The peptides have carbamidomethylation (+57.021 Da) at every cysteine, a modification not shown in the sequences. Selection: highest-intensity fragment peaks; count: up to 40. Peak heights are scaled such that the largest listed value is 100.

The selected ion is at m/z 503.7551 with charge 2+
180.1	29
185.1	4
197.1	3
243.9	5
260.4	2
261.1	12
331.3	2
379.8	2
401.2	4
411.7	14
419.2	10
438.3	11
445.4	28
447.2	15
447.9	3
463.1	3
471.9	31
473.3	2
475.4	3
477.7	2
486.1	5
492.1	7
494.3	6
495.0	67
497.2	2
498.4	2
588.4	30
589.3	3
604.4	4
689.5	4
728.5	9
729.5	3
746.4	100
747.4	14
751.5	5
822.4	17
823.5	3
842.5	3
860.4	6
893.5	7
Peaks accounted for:
260.4	y(2)
331.3	y(3)
588.4	y(5)
689.5	y(6)
746.4	y(7)
893.5	y(8)
447.2	y(8)++
261.1	b(2)
419.2	b(4)
747.4	b(7)
860.4	b(8)
473.3	y(4)-H2O
728.5	y(7)-H2O
438.3	y(8)-H2O++
401.2	b(4)-H2O
498.4	b(5)-H2O
842.5	b(8)-H2O
495.0	prec-H2O++
589.3	y(5) M+1
Putative peptide: LM(ox)GTPCALK, 0.99
Modifications: oxidation on M2
Molecular formula: C42H75N11O13S2
Monoisotopic mass: 1005.4987 Da
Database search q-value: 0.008
Precursor neutral mass: 1005.496 Da

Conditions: Species of origin: Rhizobium johnstonii 3841. The study compares the proteome of Rhizobium leguminosarum bv. viciae 3841 bacteroids isolated from pea root nodules with free-living cells, to support building a core metabolic model of bacteroid metabolism. Unlabelled bacteroids were mixed with 15N-labelled free-living cells in equal protein amounts (three replicates), separated by SDS-PAGE into gel slices, and each slice was analysed by LC-MS/MS. Conditions of this sample: strain: 3841; material: bacterial cells (nodule bacteroids mixed with free-living cells); mix: unlabelled pea nodule bacteroids vs 15N-labelled free-living cells (AMS with succinate). The protease used was trypsin. Instrument and fragmentation method: LTQ Orbitrap, CID. Fragment m/z values are accurate only to about 0.5.